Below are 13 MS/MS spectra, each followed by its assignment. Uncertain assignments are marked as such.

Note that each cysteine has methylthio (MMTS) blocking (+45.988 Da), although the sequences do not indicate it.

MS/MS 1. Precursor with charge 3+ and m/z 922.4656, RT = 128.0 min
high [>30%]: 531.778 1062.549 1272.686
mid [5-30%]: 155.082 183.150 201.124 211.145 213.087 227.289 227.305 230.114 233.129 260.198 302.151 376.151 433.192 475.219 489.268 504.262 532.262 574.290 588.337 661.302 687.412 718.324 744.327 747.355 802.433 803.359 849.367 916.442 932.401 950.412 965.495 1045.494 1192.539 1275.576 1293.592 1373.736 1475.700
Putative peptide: PGFMVEGMTLETVTPIPYDVVNDLK (prob. 99%)
Precursor mass error: +1.7 ppm | Backbone bonds with an ion: 19 of 24
Peaks accounted for: 1062.549 y9, 1272.686 y11, 531.778 y9^2+, 183.150 internal PI-28, 1275.576 b12-18, 661.302 b6, 532.262 b5, 1373.736 y12, 950.412 b9, 849.367 b8, 1192.539 b11, 932.401 b9-18, 302.151 b3, 588.337 y5, 433.192 b4, 1293.592 b12, 802.433 y7, 475.219 internal PYDV, 489.268 y4, 376.151 internal PYD, 211.145 internal PI, 1045.494 b10-18, 687.412 y6, 965.495 y8, 201.124 internal TV, 155.082 b2, 718.324 b7, 574.290 internal PYDVV, 260.198 y2, 1475.700 b14-18, 504.262 a5

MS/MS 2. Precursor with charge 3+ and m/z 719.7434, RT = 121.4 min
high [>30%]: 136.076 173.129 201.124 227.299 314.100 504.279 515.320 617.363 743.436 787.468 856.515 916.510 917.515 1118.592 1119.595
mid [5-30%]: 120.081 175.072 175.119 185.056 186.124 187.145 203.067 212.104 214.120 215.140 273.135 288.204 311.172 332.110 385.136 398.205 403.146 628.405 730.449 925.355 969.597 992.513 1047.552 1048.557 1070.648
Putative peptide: SIYSPNVVNLTLIDLPGLTK (prob. 90%)
Precursor mass error: -0.4 ppm | Backbone bonds with an ion: 7 of 19 | Peptide ends: one end was not made by the enzyme
Peaks accounted for: 173.129 a2, 515.320 y5, 743.436 y7, 201.124 b2, 136.076 Imm-Y, 856.515 y8, 969.597 y9, 311.172 internal PNV, 628.405 y6, 1070.648 y10, 398.205 internal SPNV

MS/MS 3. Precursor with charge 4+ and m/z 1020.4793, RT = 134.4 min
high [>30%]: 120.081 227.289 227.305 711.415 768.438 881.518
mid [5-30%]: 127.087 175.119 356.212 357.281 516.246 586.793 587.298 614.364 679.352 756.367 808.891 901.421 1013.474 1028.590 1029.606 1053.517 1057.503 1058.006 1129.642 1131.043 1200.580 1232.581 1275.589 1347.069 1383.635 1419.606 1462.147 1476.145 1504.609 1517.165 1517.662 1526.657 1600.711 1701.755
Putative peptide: TGAQAIHPGYGFLSESSDFAQLCEDSGLTFIGPPASAIR, carrying a sodium ion in place of a proton (+21.982 Da) at an undetermined site (prob. 40%)
Peaks accounted for: 768.438 y8, 711.415 y7, 120.081 Imm-F, 881.518 y9, 356.212 y7^2+, 1517.662 b29-17^2+, 679.352 b7, 1028.590 y10, 1058.006 y20^2+ isotope, 1129.642 y11, 1275.589 y24^2+, 1131.043 y21^2+, 614.364 y6, 1517.165 b29-18^2+, 901.421 y17^2+, 1200.580 b12, 1053.517 b11, 1347.069 b25^2+, 1383.635 y26^2+, 1013.474 y19-17^2+, 1057.503 y20^2+, 756.367 b15-18^2+, 808.891 b16^2+, 175.119 y1

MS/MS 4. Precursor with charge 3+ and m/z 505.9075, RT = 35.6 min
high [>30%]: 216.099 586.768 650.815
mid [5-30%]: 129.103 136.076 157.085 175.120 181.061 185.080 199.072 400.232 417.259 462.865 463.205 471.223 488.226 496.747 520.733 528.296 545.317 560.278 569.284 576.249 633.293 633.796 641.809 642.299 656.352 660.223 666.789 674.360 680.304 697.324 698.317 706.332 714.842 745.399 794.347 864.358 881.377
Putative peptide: SQYEQLAEQNRK plus a sodium ion in place of a proton (+21.982 Da), site not determined (prob. 90%)
Peaks accounted for: 650.815 y10^2+, 216.099 b2, 706.332 y11-17^2+, 642.299 y10-17^2+, 545.317 y4, 674.360 y5, 136.076 Imm-Y, 569.284 y9^2+, 656.352 y5-18, 641.809 y10-18^2+, 400.232 y3-17, 745.399 y6, 417.259 y3, 560.278 y9-18^2+, 528.296 y4-17, 129.103 y1-18, 199.072 b2-17, 714.842 y11^2+

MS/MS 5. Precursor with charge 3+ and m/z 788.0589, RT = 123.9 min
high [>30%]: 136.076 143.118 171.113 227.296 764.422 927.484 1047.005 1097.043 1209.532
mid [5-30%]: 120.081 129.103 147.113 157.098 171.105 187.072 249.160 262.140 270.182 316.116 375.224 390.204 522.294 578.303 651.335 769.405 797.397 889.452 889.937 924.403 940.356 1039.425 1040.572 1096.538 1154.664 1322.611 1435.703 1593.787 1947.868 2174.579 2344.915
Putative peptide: AVVGEEALSSEDLLYLEFLDK and a sodium ion in place of a proton (+21.982 Da), position not fixed by the fragments (prob. 90%)
Peaks accounted for: 143.118 a2, 171.113 b2, 1097.043 y19^2+ isotope, 927.484 y7, 136.076 Imm-Y, 1209.532 b12, 1047.005 y18^2+, 764.422 y6, 1096.538 y19^2+, 120.081 Imm-F, 522.294 y4, 1040.572 y8, 262.140 y2, 147.113 y1, 651.335 y5, 129.103 y1-18, 375.224 y3, 1322.611 b13, 157.098 internal VG, 797.397 y13^2+, 187.072 internal GE, 1435.703 b14, 889.452 y15^2+, 769.405 b8, 1593.787 y13, 270.182 b3, 316.116 internal GEE, 390.204 internal LEF

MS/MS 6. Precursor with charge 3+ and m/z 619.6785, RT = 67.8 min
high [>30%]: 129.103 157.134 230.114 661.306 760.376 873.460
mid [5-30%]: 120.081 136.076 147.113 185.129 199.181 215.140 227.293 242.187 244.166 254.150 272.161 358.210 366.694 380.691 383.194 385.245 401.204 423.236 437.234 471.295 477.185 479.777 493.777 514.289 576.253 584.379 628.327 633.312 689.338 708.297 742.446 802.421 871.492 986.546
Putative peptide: ALSDHHVLLEGTLLKPN (prob. 95%)
Precursor mass error: -1.0 ppm | Backbone bonds with an ion: 11 of 16 | Peptide ends: one end was not made by the enzyme
Peaks accounted for: 230.114 y2, 157.134 a2, 760.376 b7, 661.306 b6, 873.460 b8, 437.234 b8^2+, 380.691 b7^2+, 358.210 y3, 242.187 internal LK, 471.295 y4, 254.150 b3-18, 185.129 b2, 742.446 y7, 493.777 b9^2+, 272.161 b3, 385.245 internal GTLL, 871.492 y8, 215.140 internal TL, 628.327 b12-18^2+, 584.379 y5, 477.185 internal SDHH, 633.312 a6, 986.546 b9, 244.166 a3, 401.204 internal LEGT

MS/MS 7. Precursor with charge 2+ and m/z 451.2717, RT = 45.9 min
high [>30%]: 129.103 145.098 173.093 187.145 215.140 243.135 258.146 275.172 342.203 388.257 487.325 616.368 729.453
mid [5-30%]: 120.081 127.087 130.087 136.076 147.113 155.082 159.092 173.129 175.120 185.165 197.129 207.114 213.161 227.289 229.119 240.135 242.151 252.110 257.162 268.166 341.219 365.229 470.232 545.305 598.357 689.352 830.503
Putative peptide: ATLEVIQK (prob. 99%)
Precursor mass error: +0.9 ppm | Backbone bonds with an ion: 7 of 7 | Peptide ends: one end was not made by the enzyme
Peaks accounted for: 616.368 y5, 145.098 a2, 729.453 y6, 487.325 y4, 173.093 b2, 187.145 internal TL-28, 275.172 y2, 243.135 internal LE, 258.146 y2-17, 342.203 internal LEV, 388.257 y3, 129.103 y1-18, 215.140 internal TL, 147.113 y1, 257.162 y2-18, 242.151 internal IQ, 598.357 y5-18, 185.165 internal VI-28, 155.082 b2-18, 130.087 y1-17, 197.129 internal TL-18, 268.166 b3-18, 229.119 internal EV, 213.161 internal VI, 830.503 y7, 341.219 internal VIQ, 365.229 y6^2+

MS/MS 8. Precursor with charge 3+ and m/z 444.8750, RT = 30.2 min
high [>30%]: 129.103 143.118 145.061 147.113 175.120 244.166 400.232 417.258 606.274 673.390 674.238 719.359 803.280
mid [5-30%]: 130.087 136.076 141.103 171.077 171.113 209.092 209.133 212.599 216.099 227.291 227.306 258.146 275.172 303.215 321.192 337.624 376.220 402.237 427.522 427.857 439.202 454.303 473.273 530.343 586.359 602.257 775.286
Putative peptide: NKYEDEINKR and an aluminium ion in place of three protons (+23.958 Da), position not fixed by the fragments (prob. 90%)
Peaks accounted for: 417.258 y3, 674.238 b5, 803.280 b6, 400.232 y3-17, 175.120 y1, 303.215 y2, 530.343 y4, 775.286 a6, 439.202 prec-17^3+, 321.192 y5-18^2+, 209.133 y3^2+, 337.624 b5^2+, 136.076 Imm-Y

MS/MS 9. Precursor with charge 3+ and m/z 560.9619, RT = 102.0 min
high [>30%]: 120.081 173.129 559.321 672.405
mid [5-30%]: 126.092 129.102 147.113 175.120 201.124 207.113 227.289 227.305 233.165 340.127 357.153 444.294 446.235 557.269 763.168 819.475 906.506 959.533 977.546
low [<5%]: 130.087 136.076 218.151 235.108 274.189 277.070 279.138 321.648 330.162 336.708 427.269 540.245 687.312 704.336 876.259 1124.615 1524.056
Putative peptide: SLNNQFASFIDK[Acetyl]VR (prob. 90%)
Precursor mass error: +0.4 ppm | Backbone bonds with an ion: 10 of 13
Peaks accounted for: 120.081 Imm-F, 559.321 y4, 672.405 y5, 173.129 a2, 906.506 y7, 444.294 y3, 819.475 y6, 175.120 y1, 557.269 b5, 977.546 y8, 207.113 internal SF-28, 201.124 b2, 357.153 internal NNQ, 959.533 y8-18, 126.092 Imm-K(ac)-17, 1124.615 y9, 704.336 b6, 687.312 b6-17, 235.108 internal SF, 540.245 b5-17, 274.189 y2, 336.708 y5^2+, 427.269 y3-17

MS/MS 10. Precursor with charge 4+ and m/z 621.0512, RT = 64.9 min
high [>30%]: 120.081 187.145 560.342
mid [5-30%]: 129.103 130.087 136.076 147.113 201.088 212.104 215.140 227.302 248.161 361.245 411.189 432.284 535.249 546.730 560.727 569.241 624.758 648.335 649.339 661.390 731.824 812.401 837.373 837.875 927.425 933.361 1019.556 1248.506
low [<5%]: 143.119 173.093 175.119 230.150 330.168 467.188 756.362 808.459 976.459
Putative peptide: TLDTVHHDDFH[Oxidation]QPNFTGAAITK (prob. 25%) or TLDTVHH[Oxidation]DDFHQPNFTGAAITK (prob. 25%) or TLDTVH[Oxidation]HDDFHQPNFTGAAITK (prob. 20%)
Peaks accounted for, assuming the first: 187.145 a2, 120.081 Imm-F, 560.342 y6, 248.161 y2, 1019.556 y10, 215.140 b2, 661.390 y7, 147.113 y1, 129.103 y1-18, 837.875 b14^2+ isotope, 731.824 b12^2+, 837.373 b14^2+, 130.087 y1-17, 212.104 internal PN, 361.245 y3, 432.284 y4, 649.339 b6-18, 230.150 y2-18, 976.459 y17^2+, 808.459 y8, 330.168 b3, 756.362 y20^3+

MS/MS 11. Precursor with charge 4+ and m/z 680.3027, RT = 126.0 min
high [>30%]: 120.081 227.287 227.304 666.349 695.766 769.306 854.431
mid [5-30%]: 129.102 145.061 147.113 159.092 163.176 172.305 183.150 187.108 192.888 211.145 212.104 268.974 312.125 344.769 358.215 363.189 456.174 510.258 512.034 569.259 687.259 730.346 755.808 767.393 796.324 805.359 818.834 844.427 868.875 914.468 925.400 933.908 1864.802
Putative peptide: NPEDIPWGEAGADFVVESTGVFTDK with a calcium ion in place of two protons (+37.947 Da); the site is not settled (prob. 40%)
Peaks accounted for: 120.081 Imm-F, 854.431 y8, 666.349 y6, 510.258 y4, 933.908 y18^2+, 767.393 y7, 159.092 Imm-W, 805.359 y15^2+, 129.102 y1-18, 456.174 b4, 363.189 y3, 569.259 b5, 212.104 b2, 147.113 y1, 925.400 y18-17^2+

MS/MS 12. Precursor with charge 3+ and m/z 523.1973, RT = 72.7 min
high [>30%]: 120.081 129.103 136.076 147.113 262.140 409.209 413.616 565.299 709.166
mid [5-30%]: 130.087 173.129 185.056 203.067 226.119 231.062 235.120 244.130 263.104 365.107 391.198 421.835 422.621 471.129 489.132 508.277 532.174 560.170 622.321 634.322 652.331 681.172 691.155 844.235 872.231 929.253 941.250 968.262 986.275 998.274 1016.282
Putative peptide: DDPHACYSTVFDK + an aluminium ion in place of three protons (+23.958 Da) (site open) (prob. 90%)
Peaks accounted for: 409.209 y3, 136.076 Imm-Y, 262.140 y2, 147.113 y1, 120.081 Imm-F, 129.103 y1-18, 709.166 b6, 130.087 y1-17, 508.277 y4, 681.172 a6, 872.231 b7, 235.120 internal PH, 844.235 a7, 244.130 y2-18, 560.170 b5, 489.132 b4, 691.155 b6-18, 532.174 a5, 263.104 internal FD, 941.250 b8-18, 391.198 y3-18

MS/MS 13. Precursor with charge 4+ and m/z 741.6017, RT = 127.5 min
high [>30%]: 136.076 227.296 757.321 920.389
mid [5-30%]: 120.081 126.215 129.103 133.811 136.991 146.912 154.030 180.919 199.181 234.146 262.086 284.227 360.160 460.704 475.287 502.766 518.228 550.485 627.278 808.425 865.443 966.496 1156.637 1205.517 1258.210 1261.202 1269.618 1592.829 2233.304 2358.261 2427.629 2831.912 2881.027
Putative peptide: NM[Oxidation]ITGTSQADCAVLIIDSTTGGFEAGISK selected as M+1 (prob. 90%)
Backbone bonds with an ion: 7 of 28
Peaks accounted for: 865.443 y9, 966.496 y10, 234.146 y2, 262.086 b2, 1269.618 y13, 129.103 y1-18, 475.287 y5, 808.425 y8, 120.081 Imm-F

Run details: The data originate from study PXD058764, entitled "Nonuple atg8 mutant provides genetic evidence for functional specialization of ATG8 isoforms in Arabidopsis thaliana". The sample was sourced from Arabidopsis thaliana. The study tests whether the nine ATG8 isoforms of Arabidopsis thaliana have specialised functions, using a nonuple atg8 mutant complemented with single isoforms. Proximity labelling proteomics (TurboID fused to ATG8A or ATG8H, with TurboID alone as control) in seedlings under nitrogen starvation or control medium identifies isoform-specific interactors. Sample details: strain: Col-0; material: seedlings, 7-day-old; extract: streptavidin pull-down of biotinylated proteins, on-bead trypsin digest. Proteolysis was carried out with trypsin. Mass spectrometer: Orbitrap Exploris 480. Fragmentation method: HCD.